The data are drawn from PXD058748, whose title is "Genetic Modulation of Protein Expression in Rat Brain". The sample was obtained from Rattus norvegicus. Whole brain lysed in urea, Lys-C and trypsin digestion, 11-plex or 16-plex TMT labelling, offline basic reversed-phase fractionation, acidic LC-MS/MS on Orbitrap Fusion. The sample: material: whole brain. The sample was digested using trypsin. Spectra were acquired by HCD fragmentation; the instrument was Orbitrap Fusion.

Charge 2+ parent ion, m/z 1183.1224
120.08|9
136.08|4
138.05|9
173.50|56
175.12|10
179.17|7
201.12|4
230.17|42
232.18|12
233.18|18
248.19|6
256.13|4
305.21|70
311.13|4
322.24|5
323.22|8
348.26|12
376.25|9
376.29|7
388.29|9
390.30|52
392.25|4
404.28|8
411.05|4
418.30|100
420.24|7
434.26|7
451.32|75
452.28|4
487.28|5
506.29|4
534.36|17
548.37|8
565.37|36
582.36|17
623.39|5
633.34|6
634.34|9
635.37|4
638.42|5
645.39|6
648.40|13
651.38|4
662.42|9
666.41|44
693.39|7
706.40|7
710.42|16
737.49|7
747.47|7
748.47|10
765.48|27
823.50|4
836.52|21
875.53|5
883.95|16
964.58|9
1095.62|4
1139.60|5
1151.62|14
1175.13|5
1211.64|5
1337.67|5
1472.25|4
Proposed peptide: (tmtpro)-IFTVAQM(ox)DDNSIQMK(tmtpro) - 0.99
Formula: C90[13C]14H171N21[15N]4O32S2 | Calculated monoisotopic mass: 2364.2314 Da | Mass error: -0.5 ppm | Neutral mass: 2364.230 Da | Residues whose order the peaks leave open: M7-D8, D9-S11
Matched peaks: b1 at 418.30, y1 at 451.32, intact tag at 305.21, a1 at 390.30, b3 at 666.41, b2 at 565.37, b4 at 765.48, b5 at 836.52, y2 at 582.36, y3 at 710.42, b3-H2O at 648.40, b6 at 964.58, immonium F at 120.08, y3-NH3 at 693.39, a4 at 737.49, b4-H2O at 747.47, a3 at 638.42, y9-CH4SO at 1337.67, y7 at 1139.60, internal TV at 201.12, y4 at 823.50